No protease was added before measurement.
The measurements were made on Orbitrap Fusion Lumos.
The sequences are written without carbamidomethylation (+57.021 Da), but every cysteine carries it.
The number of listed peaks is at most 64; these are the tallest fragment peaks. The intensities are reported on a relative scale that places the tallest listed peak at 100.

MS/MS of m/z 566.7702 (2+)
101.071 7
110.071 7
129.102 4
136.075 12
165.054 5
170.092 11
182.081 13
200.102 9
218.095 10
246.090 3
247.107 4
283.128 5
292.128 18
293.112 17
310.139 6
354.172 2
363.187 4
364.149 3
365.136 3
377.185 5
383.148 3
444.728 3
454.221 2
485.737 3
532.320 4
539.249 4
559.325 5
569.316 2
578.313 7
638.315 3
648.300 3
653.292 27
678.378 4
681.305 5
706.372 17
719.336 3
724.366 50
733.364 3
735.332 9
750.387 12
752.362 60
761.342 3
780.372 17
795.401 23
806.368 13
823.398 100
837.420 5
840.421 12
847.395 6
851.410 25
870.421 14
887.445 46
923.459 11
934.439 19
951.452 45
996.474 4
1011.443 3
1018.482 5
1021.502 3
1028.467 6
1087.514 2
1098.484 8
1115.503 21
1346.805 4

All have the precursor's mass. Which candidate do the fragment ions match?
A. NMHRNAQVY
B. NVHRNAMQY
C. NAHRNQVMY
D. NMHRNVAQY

D fits best. In terms of matched b and y ions, the counts are 9 for A, 5 for B, 3 for C and 12 for D.

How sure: 99%
Fragment annotation: 182.08 -> y1 +Y, 310.14 -> y2 +Q, 750.39 -> y6, 887.45 -> y7 +H, 1018.48 -> y8 +M, 246.09 -> b2 +NM, 383.15 -> b3 +H, 539.25 -> b4 +R, 653.29 -> b5 +N, 752.36 -> b6 +V, 823.40 -> b7 +A, 951.45 -> b8 +Q, 292.13 -> y2-18, 293.11 -> y2-17, 364.15 -> y3-17, 733.36 -> y6-17, 870.42 -> y7-17, 365.14 -> b3-18, 735.33 -> b6-17, 806.37 -> b7-17, 218.10 -> a2, 724.37 -> a6, 795.40 -> a7, 923.46 -> a8, 200.10 -> AQ internal, 101.07 -> Imm-Q, 110.07 -> Imm-H, 136.08 -> Imm-Y
Another precursor seems to contribute: HSRNEGVATY, 2+, precursor 567.27. Ions: 283.13 -> y2, 681.31 -> b6, 780.37 -> b7, 851.41 -> b8, 996.47 -> y9